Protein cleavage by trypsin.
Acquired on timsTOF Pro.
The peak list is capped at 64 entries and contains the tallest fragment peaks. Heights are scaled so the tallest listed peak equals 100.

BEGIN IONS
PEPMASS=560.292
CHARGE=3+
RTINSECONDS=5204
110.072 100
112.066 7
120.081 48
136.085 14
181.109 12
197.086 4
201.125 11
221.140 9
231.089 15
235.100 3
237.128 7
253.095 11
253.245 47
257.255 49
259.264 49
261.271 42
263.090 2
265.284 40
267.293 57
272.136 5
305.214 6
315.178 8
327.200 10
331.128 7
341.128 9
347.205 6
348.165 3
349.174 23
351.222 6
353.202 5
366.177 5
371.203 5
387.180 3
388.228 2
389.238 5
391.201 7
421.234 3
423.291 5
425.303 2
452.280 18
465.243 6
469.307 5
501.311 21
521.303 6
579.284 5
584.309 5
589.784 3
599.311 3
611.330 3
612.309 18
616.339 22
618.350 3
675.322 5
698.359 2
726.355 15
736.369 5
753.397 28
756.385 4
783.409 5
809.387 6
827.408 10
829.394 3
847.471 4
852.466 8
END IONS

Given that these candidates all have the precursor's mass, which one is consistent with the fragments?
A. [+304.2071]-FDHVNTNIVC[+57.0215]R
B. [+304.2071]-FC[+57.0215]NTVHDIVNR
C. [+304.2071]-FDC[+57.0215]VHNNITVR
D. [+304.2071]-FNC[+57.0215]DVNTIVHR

Choice B, [+304.2071]-FC[+57.0215]NTVHDIVNR. b and y ions that find a matching peak: 1 for A, 10 for B, 1 for C and 2 for D.

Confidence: high
Ions assigned: 110.07 (Imm-H), 120.08 (Imm-F), 272.14 (y2-NH3), 305.21 (intact tag), 327.20 (internal-IVN), 366.18 (internal-HDI), 371.20 (y3-NH3), 388.23 (y3), 452.28 (b1), 465.24 (internal-VHDI), 501.31 (y4), 584.31 (a2), 589.78 (b7^2+), 599.31 (y5-NH3), 612.31 (b2), 616.34 (y5), 698.36 (a3), 726.36 (b3), 736.37 (y6-NH3), 753.40 (y6), 809.39 (b4-H2O), 827.41 (b4), 852.47 (y7)